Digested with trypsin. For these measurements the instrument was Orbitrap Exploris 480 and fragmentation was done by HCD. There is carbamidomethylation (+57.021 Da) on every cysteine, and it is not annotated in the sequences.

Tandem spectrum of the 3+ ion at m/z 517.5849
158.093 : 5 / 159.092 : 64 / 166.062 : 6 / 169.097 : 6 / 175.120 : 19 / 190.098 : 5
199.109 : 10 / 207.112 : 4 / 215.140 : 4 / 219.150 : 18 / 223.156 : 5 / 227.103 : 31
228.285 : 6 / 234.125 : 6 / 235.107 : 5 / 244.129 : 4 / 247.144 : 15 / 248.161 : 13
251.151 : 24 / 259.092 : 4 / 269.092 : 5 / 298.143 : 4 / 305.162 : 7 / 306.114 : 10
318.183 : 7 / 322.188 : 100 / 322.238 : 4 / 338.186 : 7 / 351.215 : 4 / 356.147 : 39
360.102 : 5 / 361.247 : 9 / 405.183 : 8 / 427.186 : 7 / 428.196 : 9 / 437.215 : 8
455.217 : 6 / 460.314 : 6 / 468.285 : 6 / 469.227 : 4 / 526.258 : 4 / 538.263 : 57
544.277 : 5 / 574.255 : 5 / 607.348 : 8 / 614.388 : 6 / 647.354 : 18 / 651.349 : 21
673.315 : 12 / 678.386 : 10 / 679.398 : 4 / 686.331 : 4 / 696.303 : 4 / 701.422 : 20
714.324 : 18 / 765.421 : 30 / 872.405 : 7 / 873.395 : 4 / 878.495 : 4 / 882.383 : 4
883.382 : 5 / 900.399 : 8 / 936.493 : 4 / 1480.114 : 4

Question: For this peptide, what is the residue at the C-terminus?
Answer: Arginine, written R.

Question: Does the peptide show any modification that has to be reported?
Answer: None.

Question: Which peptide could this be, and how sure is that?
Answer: LHSFDNWITDFR
Chance of being right: 0.99
Alternative assignments: none in contention

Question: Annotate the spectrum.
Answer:
ion	m/z
y1-NH3	158.093
imm(W)	159.092
y1	175.120
internal-SF-CO	207.112
internal-IT	215.140
a2	223.156
b4-H2O 2+	234.125
internal-SF	235.107
b2	251.151
y2-NH3	305.162
y2	322.188
b3	338.186
y3	437.215
y4	538.263
y5	651.349
a6	686.331
b6	714.324
a7	872.405
b7-H2O	882.383
b7-NH3	883.382
b7	900.399
Further peaks fit a co-eluting peptide: VFAPEEISAM(ox)VLTK, charge 3, m/z 517.61; its peaks: b2 247.144, y2 248.161, b3 318.183, y3 361.247, y4 460.314, b5 544.277, y5 607.348, y6 678.386, y7 765.421